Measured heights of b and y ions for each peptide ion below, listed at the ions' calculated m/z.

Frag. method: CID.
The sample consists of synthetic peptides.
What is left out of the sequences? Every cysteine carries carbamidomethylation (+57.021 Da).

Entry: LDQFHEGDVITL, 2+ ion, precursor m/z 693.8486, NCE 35
229.118	9	b(2)
233.150	343	y(2)
346.234	70	y(3)
357.177	14	b(3)
414.188	1	b(7)++
442.230	2	y(8)++
445.302	13	y(4)
471.701	4	b(8)++
504.245	15	b(4)
515.764	2	y(9)++
521.235	84	b(9)++
560.329	10	y(5)
577.777	186	b(10)++
579.793	77	y(10)++
617.350	9	y(6)
628.301	946	b(11)++
637.307	30	y(11)++
641.304	38	b(5)
746.393	17	y(7)
770.347	23	b(6)
827.368	13	b(7)
883.452	24	y(8)
942.395	82	b(8)
1030.520	20	y(9)
1041.464	421	b(9)
1154.548	999	b(10)
1158.579	12	y(10)
1255.595	20	b(11)
1273.606	3	y(11)

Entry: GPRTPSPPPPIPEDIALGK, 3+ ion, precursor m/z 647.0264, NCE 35
204.134	2	y(2)
255.145	3	b(5)++
298.661	2	b(6)++
311.183	2	b(3)
317.218	1	y(3)
347.188	69	b(7)++
373.208	5	y(7)++
388.255	8	y(4)
395.714	172	b(8)++
412.230	4	b(4)
421.735	112	y(8)++
444.240	147	b(9)++
478.277	2	y(9)++
492.767	81	b(10)++
501.340	24	y(5)
509.283	8	b(5)
526.803	8	y(10)++
549.309	178	b(11)++
575.329	84	y(11)++
596.315	353	b(6)
616.366	15	y(6)
623.856	87	y(12)++
662.356	2	b(13)++
672.382	999	y(13)++
693.368	32	b(7)
715.898	3	y(14)++
719.870	7	b(14)++
745.409	8	y(7)
764.424	4	y(15)++
776.412	7	b(15)++
790.421	37	b(8)
811.930	7	b(16)++
814.948	2	y(16)++
842.462	243	y(8)
868.473	17	b(17)++
887.473	5	b(9)
892.999	2	y(17)++
896.983	3	b(18)++
941.525	1	y(18)++
955.546	13	y(9)
984.526	2	b(10)
1052.599	145	y(10)
1097.610	39	b(11)
1149.651	136	y(11)
1246.704	21	y(12)
1343.757	1	y(13)

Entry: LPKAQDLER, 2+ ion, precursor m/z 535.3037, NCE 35
175.119	31	y(1)
211.144	32	b(2)
304.162	16	y(2)
327.184	4	b(6)++
339.239	50	b(3)
366.188	1	y(6)++
410.276	50	b(4)
417.246	172	y(3)
430.235	998	y(7)++
448.248	3	b(8)++
478.762	999	y(8)++
532.273	1	y(4)
538.335	1	b(5)
653.362	103	b(6)
660.331	137	y(5)
731.368	364	y(6)
766.446	13	b(7)
859.463	188	y(7)
895.488	49	b(8)
956.516	22	y(8)

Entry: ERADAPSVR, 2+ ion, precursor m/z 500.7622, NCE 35
175.119	100	y(1)
229.640	3	y(4)++
265.158	2	y(5)++
272.130	5	b(5)++
274.187	12	y(2)
286.151	59	b(2)
320.656	7	b(6)++
357.188	16	b(3)
358.190	5	y(7)++
361.219	19	y(3)
364.172	8	b(7)++
436.241	999	y(8)++
458.272	210	y(4)
472.215	635	b(4)
529.309	823	y(5)
543.252	73	b(5)
640.305	10	b(6)
644.336	77	y(6)
715.373	172	y(7)
727.337	76	b(7)
826.405	141	b(8)
871.474	2	y(8)

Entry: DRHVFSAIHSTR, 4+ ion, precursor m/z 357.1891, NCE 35
137.070	1	b(3)+++
138.587	6	y(2)++
167.424	2	y(4)+++
170.092	2	b(4)+++
175.119	103	y(1)
182.103	17	y(3)++
205.101	156	b(3)++
205.119	156	y(5)+++
219.115	130	b(5)+++
248.126	12	b(6)+++
250.632	305	y(4)++
254.635	170	b(4)++
272.135	122	b(2)
276.167	73	y(2)
307.174	195	y(5)++
309.500	14	b(8)+++
342.693	134	y(6)++
363.199	641	y(3)
371.685	68	b(6)++
385.540	48	y(10)+++
386.209	708	y(7)++
407.204	262	b(7)++
409.194	999	b(3)
417.879	38	b(11)+++
437.574	18	y(11)+++
459.743	758	y(8)++
463.746	125	b(8)++
500.258	301	y(4)
508.263	242	b(4)
509.277	189	y(9)++
532.275	13	b(9)++
613.342	50	y(5)
626.315	3	b(11)++
655.331	13	b(5)
684.379	33	y(6)
742.363	2	b(6)
771.411	16	y(7)
813.400	54	b(7)
926.484	1	b(8)

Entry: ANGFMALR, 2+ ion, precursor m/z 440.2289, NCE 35
175.119	96	y(1)
186.087	146	b(2)
243.109	71	b(3)
288.203	142	y(2)
319.178	9	y(5)++
347.689	34	y(6)++
359.240	448	y(3)
390.177	122	b(4)
404.710	77	y(7)++
490.281	999	y(4)
521.218	66	b(5)
592.255	21	b(6)
637.349	128	y(5)
694.370	553	y(6)
705.339	34	b(7)
808.413	2	y(7)

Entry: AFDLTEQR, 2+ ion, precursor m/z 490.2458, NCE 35
175.119	47	y(1)
219.113	283	b(2)
267.138	3	y(4)++
303.178	139	y(2)
323.680	1	y(5)++
334.140	381	b(3)
381.193	29	y(6)++
432.220	299	y(3)
447.224	233	b(4)
454.727	90	y(7)++
533.268	660	y(4)
548.271	142	b(5)
646.352	317	y(5)
677.314	62	b(6)
761.379	999	y(6)
805.373	56	b(7)
908.447	5	y(7)

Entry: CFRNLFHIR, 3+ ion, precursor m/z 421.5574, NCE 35
144.605	6	y(2)++
175.119	424	y(1)
213.135	359	y(3)++
232.607	27	b(3)++
286.669	239	y(4)++
288.203	999	y(2)
289.629	174	b(4)++
308.106	89	b(2)
343.211	130	y(5)++
346.171	453	b(5)++
400.232	142	y(6)++
425.262	294	y(3)
464.207	32	b(3)
478.283	222	y(7)++
488.235	360	b(7)++
544.777	169	b(8)++
551.817	148	y(8)++
572.330	713	y(4)
578.250	308	b(4)
685.414	31	y(5)
691.334	677	b(5)
799.457	22	y(6)
838.403	263	b(6)
975.462	6	b(7)